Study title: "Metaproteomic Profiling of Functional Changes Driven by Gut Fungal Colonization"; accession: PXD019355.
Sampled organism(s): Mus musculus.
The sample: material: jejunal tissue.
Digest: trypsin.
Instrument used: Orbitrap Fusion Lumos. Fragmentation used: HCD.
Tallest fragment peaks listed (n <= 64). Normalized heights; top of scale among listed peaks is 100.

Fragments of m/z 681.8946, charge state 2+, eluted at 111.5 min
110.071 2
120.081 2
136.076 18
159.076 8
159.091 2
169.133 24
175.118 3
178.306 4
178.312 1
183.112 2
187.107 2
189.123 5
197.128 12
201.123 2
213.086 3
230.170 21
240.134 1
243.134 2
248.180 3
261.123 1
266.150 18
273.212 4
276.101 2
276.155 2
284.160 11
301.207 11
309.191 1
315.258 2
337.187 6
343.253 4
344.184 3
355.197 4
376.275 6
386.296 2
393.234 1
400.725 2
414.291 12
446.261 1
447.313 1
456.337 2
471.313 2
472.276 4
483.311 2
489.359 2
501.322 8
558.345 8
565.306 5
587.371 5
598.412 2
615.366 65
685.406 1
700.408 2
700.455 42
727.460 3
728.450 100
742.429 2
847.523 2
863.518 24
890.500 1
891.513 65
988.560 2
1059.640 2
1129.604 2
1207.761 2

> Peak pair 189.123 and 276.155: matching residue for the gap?
The gap comes to 87.032. The residue that fits is serine (S), residue mass 87.032.

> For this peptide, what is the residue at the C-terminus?
V, valine.

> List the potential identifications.
[+229.1629]-ALSGGLYPVSAV (very strong)

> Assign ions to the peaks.
189.12 y_2, 276.16 y_3, 472.28 y_5, 301.21 b_1, 414.29 b_2, 501.32 b_3, 558.35 b_4, 615.37 b_5, 728.45 b_6, 891.51 b_7, 988.56 b_8, 483.31 b_3-H2O, 273.21 a_1, 386.30 a_2, 587.37 a_5, 700.46 a_6, 863.52 a_7, 159.08 int SA, 169.13 int PV-CO, 183.11 int LS-H2O, 187.11 int VS, 197.13 int PV, 201.12 int LS, 261.12 int YP, 266.15 int PVS-H2O, 284.16 int PVS, 355.20 int PVSA, 136.08 imm(Y), 230.17 tag ion